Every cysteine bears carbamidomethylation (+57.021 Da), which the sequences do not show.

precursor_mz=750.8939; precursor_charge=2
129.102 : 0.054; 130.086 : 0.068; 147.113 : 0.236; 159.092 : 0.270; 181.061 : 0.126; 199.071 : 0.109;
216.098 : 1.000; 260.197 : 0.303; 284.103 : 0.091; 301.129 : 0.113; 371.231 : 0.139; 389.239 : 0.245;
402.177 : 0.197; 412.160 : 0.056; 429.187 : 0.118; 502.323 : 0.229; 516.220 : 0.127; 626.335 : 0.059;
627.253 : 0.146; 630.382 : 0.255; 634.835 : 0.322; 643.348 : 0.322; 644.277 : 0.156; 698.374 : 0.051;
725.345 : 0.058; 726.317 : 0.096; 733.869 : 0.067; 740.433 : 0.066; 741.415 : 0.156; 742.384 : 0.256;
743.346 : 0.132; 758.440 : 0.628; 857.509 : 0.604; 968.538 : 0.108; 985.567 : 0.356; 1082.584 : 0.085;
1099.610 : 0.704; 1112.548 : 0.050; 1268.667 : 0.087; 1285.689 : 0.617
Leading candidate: SQWNQVQQLEIK
Match probability: 99%
Other contenders: n/a
Modified residues: none
Precursor error: +0.0 ppm
Neutral mass: 1499.773 Da
Stretches of unproven order: S1-Q2
Annotated peaks:
216.098  b2+
1099.610  y9+
758.440  y6+
1285.689  y10+
857.509  y7+
985.567  y8+
634.835  y10-NH3++
643.348  y10++
260.197  y2+
159.092  immonium W
742.384  parent-NH3++
630.382  y5+
389.239  y3+
147.113  y1+
502.323  y4+
402.177  b3+
644.277  b5+
741.415  y6-NH3+
627.253  b5-NH3+
371.231  y3-H2O+
743.346  b6+
516.220  b4+
429.187  internal-QWN
301.129  internal-WN
199.071  b2-NH3+
968.538  y8-NH3+
726.317  b6-NH3+
1268.667  y10-NH3+
1082.584  y9-NH3+
130.086  y1-NH3+
740.433  y6-H2O+
129.102  y1-H2O+
698.374  y11-H2O++
1112.548  b9+

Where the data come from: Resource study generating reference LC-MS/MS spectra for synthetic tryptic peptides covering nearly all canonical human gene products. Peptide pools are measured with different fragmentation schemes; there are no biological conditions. Sample conditions: run type: standard. Ions fragmented via HCD. No biological sample was used; the peptides were synthesised.